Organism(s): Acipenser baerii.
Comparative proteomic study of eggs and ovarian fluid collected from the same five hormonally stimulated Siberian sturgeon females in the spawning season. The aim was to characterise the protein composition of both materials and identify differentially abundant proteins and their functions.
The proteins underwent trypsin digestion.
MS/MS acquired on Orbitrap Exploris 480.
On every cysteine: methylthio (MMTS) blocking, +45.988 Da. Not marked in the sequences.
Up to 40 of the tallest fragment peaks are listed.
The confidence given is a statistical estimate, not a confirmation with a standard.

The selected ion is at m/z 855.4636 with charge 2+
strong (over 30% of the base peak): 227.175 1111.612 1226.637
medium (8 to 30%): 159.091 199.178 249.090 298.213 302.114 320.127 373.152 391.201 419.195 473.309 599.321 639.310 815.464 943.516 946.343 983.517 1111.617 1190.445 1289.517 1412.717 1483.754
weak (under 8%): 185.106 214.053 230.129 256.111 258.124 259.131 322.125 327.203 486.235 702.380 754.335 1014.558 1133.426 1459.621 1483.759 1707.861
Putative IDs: {"LLAWDPAQLNDPTKK": "99%"}
Mods: none
Theoretical neutral mass: 1708.9148 Da
Error: -1.3 ppm
Matched intensity: 66%
Protein: Zona pellucida sperm-binding protein 3-like (ZP3, A0AAD8D2L1)
Precursor neutral mass: 1708.913 Da
Fragment ions:
ion	m/z
immonium W	159.091
a2	199.178
b2	227.175
int AW-28	230.129
int AW	258.124
b3	298.213
int WD	302.114
int PTK	327.203
int AWD	373.152
y4	473.309
int LAWD	486.235
b5	599.321
int PAQLND	639.310
y6	702.380
y7	815.464
y8	943.516
y9	1014.558
y10	1111.612
y11	1226.637
y12	1412.717
y13	1483.754